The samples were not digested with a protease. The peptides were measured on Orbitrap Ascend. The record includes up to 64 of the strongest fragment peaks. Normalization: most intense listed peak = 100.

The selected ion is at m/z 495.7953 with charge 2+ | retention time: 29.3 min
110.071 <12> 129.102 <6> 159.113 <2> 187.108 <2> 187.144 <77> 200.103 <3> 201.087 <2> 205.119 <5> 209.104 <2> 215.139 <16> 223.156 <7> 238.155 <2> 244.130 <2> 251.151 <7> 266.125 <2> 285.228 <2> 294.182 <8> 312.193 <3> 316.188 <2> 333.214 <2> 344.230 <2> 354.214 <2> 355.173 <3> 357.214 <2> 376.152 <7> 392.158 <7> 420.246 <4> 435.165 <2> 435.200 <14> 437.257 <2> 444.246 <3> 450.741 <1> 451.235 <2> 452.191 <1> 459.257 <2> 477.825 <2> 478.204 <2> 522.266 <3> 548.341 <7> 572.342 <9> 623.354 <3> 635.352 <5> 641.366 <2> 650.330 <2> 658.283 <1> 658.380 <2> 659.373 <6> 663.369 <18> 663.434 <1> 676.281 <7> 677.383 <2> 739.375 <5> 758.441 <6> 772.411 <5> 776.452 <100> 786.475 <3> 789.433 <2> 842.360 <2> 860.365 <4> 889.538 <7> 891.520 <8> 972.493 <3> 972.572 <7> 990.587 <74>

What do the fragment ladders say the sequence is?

Charge 2+ and m/z 495.7953 put the neutral mass of the precursor at 989.576 Da.

y fragments, read from the C-terminus, starting with one water and one proton (19.018):
y2 205.119: +186.101 = a gap that fits S + V (order open)
y3 333.214: +128.095 = K
y4 420.246: +87.032 = S
y5 548.341: +128.095 = K
y6 663.369: +115.028 = D
y7 776.452: +113.083 = L/I
y8 889.538: +113.086 = L/I
The gap from the last y ion to the whole peptide (MH+) is 101.05, which corresponds to T

b series, N-terminal end first, starting from the mass of a proton (1.007):
b2 215.139: +214.132 = a gap that fits L/I + T (order open)
b(n) 658.380: +443.241 = residues left unassigned
b(n) 786.475: +128.095 = K
Spacing between the final b ion and MH+ minus water: 186.10 = a gap that fits W, or S + V (order open)

From these steps alone: TLLDKSK<186.101>. Read L as L or I.

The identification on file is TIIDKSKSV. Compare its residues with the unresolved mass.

The gap of 186.101 is SV, calculated 186.100.
The whole peptide comes to 989.576 Da, against 989.576 measured.

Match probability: 99%
Identified fragments: 187.11 is y2-H2O+, 187.14 is a2+, 205.12 is y2+, 215.14 is b2+, 244.13 is int DK, 316.19 is y3-NH3+, 333.21 is y3+, 344.23 is int KSK, 357.21 is int IDK, 420.25 is y4+, 437.26 is b8++, 444.25 is int IDKS, 459.26 is int DKSK, 548.34 is y5+, 658.38 is b6+, 663.37 is y6+, 758.44 is y7-H2O+, 776.45 is y7+, 786.48 is b7+, 889.54 is y8+, 990.59 is prec+
Further peaks fit a co-eluting peptide: HLAEALHQA (2+, m/z 495.26): 251.15 is b2+, 355.17 is y3+, 522.27 is b5+, 635.35 is b6+, 739.38 is y7+, 772.41 is b7+